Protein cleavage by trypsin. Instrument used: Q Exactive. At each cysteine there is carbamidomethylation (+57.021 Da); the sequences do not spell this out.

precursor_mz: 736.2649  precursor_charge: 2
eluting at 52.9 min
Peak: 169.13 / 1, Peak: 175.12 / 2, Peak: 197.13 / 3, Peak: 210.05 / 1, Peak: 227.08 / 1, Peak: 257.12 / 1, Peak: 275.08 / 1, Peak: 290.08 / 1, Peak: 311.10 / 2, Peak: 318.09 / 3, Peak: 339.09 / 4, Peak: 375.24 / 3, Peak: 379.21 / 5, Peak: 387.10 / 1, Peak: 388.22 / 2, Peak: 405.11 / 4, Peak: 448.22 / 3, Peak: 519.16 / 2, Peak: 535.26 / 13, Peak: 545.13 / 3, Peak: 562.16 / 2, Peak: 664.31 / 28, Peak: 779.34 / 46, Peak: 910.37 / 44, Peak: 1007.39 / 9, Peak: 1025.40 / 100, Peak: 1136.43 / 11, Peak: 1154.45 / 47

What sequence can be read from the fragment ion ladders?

Neutral mass 1470.515 Da (precursor m/z 736.2649, 2+).

y ladder from the C-terminus, baseline water + proton = 19.018:
y1 175.12: +156.10 = R
y3 375.24: +200.12 = a mass that would fit L/I + S, or T + V
y4 535.26: +160.02 = C(+57.02)
y5 664.31: +129.05 = E
y6 779.34: +115.03 = D
y7 910.37: +131.03 = M
y8 1025.40: +115.03 = D
y9 1154.45: +129.05 = E
Going from the last y ion to the whole peptide (MH+): 317.07 = an unassigned stretch

Starting from a proton (1.007), the b series reads from the N-terminus:
b 318.09: +317.08 = an unassigned stretch
b 562.16: +244.07 = a mass that would fit D + E, or M(+15.99) + P

These singly charged ions give only part of the sequence: [gap 317.08]EDMDEC[gap 200.12]R.

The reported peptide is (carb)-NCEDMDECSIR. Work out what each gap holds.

The gap of 317.08 is (carb)-NC(cam), calculated 317.079.
The gap of 200.12 is SI, calculated 200.116.
Peptide mass: 1470.517 Da (calculated).

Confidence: high
Peak identities: y1 = 175.12, CE internal = 290.08, b2 = 318.09, y3 = 375.24, CED-H2O internal = 387.10, CED internal = 405.11, y4 = 535.26, b4-NH3 = 545.13, b4 = 562.16, y5 = 664.31, y6 = 779.34, y7 = 910.37, y8-H2O = 1007.39, y8 = 1025.40, y9-H2O = 1136.43, y9 = 1154.45